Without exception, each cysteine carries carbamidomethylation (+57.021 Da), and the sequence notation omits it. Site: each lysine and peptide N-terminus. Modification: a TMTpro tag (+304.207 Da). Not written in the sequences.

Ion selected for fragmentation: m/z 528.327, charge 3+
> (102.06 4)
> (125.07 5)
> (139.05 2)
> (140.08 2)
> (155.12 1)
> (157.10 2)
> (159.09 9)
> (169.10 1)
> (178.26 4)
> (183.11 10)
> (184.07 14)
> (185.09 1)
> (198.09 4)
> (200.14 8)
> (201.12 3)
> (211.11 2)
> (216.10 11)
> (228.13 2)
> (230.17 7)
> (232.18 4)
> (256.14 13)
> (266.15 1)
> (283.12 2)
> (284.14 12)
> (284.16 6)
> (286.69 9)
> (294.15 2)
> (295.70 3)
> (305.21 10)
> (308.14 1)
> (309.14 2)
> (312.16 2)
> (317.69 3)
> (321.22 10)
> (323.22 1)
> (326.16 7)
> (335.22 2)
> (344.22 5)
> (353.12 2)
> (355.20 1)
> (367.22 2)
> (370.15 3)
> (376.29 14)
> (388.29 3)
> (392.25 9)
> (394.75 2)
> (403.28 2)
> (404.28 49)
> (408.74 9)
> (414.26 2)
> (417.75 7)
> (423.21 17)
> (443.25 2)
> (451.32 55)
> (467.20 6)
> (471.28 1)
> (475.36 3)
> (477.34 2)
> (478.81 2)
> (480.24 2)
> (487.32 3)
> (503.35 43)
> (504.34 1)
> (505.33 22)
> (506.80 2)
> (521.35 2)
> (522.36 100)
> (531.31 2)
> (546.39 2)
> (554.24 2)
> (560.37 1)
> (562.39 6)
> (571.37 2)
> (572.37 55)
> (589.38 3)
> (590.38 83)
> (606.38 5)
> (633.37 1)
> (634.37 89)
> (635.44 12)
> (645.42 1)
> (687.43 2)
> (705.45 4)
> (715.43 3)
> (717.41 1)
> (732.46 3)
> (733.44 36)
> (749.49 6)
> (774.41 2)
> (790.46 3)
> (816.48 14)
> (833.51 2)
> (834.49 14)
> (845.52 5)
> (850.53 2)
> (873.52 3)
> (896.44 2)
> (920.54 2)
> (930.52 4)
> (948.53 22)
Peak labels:
- 451.32: y1
- 522.36: y2
- 635.44: y3
- 749.49: y4
- 850.53: y5
- 392.25: b1
- 505.33: b2
- 634.37: b3
- 733.44: b4
- 834.49: b5
- 948.53: b6
- 504.34: y2-H2O
- 732.46: y4-NH3
- 833.51: y5-NH3
- 531.31: y7-NH3^2
- 487.32: b2-H2O
- 715.43: b4-H2O
- 816.48: b5-H2O
- 930.52: b6-H2O
- 477.34: a2
- 606.38: a3
- 705.45: a4
- 920.54: a6
- 183.11: internal VT-H2O
- 198.09: internal TN-H2O
- 200.14: internal NI-CO
- 201.12: internal VT
- 216.10: internal TN
- 228.13: internal NI
- 443.25: internal LEVT
- 102.06: immonium E
- 305.21: cleaved tag
Possible sequences:
  SLEVTNIAK	99%
Calculated mass: 1581.9587 Da
Explained intensity: 49%
Backbone bonds with an ion: 8 of 8
Taxon: Mus musculus
Precursor neutral mass: 1581.959 Da
Residues the ladder does not order: none

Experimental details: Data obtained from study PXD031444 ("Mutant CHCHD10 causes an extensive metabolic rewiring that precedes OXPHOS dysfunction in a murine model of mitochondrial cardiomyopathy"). The sample material stems from Mus musculus. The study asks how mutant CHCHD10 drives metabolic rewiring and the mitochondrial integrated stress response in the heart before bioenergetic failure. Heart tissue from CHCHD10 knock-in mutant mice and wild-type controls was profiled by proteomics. The sample: material: heart. Peptides were produced with trypsin as the protease. Setup: Orbitrap Fusion Lumos, HCD.